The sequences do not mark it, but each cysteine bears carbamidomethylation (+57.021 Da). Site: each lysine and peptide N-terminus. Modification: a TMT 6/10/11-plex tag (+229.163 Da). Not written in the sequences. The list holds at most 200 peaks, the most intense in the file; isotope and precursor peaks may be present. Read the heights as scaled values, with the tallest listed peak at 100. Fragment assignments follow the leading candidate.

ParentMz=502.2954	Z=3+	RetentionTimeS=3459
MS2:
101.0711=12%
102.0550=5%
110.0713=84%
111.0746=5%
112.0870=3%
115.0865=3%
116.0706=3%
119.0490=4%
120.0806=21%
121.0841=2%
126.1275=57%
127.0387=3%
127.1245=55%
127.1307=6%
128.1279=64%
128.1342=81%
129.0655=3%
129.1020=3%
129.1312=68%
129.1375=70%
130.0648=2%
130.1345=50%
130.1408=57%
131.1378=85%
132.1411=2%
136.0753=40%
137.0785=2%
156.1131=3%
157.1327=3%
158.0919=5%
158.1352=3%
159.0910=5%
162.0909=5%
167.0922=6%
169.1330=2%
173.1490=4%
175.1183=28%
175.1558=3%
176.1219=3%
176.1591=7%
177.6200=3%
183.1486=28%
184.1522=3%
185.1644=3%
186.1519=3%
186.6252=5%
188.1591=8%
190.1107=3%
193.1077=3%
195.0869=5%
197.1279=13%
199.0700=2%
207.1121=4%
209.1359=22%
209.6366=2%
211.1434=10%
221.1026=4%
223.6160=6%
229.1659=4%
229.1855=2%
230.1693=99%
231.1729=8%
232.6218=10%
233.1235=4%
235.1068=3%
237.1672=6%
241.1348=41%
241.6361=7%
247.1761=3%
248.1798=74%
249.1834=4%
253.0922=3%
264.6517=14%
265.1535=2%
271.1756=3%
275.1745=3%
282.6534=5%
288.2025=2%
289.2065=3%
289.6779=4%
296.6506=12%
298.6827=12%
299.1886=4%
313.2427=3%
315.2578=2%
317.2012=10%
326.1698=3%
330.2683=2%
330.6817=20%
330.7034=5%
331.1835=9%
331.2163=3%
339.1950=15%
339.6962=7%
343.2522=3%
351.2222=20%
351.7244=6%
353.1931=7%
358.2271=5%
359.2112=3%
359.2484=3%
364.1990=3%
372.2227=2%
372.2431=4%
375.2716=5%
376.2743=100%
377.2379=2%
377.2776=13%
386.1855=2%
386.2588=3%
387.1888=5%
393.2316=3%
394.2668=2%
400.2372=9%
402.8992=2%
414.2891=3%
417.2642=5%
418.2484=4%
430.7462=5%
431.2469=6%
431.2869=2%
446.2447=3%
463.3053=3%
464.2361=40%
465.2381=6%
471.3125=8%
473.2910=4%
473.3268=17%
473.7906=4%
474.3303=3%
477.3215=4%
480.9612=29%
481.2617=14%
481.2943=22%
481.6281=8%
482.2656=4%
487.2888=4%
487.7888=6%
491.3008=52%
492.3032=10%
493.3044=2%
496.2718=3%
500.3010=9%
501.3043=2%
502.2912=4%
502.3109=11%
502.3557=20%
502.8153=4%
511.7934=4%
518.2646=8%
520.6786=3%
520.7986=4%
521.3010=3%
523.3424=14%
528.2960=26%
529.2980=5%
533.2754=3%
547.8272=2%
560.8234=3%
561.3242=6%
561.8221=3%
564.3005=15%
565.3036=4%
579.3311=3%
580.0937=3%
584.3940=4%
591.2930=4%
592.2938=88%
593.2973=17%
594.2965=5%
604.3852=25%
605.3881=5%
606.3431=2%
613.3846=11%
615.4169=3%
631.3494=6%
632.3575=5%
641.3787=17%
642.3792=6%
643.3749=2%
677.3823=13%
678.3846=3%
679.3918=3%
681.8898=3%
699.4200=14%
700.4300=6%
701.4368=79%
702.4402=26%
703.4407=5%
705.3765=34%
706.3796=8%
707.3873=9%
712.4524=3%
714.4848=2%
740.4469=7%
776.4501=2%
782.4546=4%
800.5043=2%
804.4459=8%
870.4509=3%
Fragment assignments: imm. Q = 101.0711 | reporter = 126.1275 | reporter = 127.1245 | reporter = 127.1307 | reporter = 128.1279 | reporter = 128.1342 | reporter = 129.1312 | reporter = 129.1375 | reporter = 130.1345 | reporter = 130.1408 | reporter = 131.1378 | reporter M+1 = 132.1411 | cleaved tag = 230.1693 | cleaved tag M+1 = 231.1729 | a(1) = 289.2065 | b(1) = 317.2012 | internal PLD = 326.1698 | y(4)^2 = 351.2222 | y(4)^2 M+1 = 351.7244 | y(1)-NH3 = 359.2484 | y(1) = 376.2743 | y(1) M+1 = 377.2776 | b(2)-CH4SO = 400.2372 | b(2) = 464.2361 | b(2) M+1 = 465.2381 | y(2)-H2O = 473.2910 | p-CH4SO^3 = 480.9612 | p-CH4SO^3 M+1 = 481.2943 | p-CH4SO^3 M+2 = 481.6281 | y(2) = 491.3008 | y(2) M+1 = 492.3032 | y(2) M+2 = 493.3044 | b(3)-CH4SO = 528.2960 | b(3)-CH4SO M+1 = 529.2980 | a(3) = 564.3005 | a(3) M+1 = 565.3036 | b(3) = 592.2938 | b(3) M+1 = 593.2973 | b(3) M+2 = 594.2965 | y(3) = 604.3852 | y(3) M+1 = 605.3881 | b(4)-CH4SO = 641.3787 | b(4)-CH4SO M+1 = 642.3792 | a(4) = 677.3823 | a(4) M+1 = 678.3846 | y(4) = 701.4368 | y(4) M+1 = 702.4402 | y(4) M+2 = 703.4407 | b(4) = 705.3765 | b(4) M+1 = 706.3796 | b(5)-CH4SO = 740.4469 | a(5) = 776.4501 | y(5) = 800.5043 | b(5) = 804.4459
Match: SM[Oxidation]QIVPLDK [firm, 99%]
Mods: oxidation on M2
Chemical formula: C61[13C]8H119N13[15N]2O19S
Bond coverage: 8 of 8
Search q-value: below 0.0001

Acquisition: Taxonomy: Mus musculus. Sample conditions: material: CD4+ T cell blasts; extract: streptavidin affinity purification; mixed: p110δ-AviTag vs control pull-down, unstimulated vs TCR-stimulated. Peptides were produced with trypsin as the protease. Run on Q Exactive Plus, fragmented with HCD.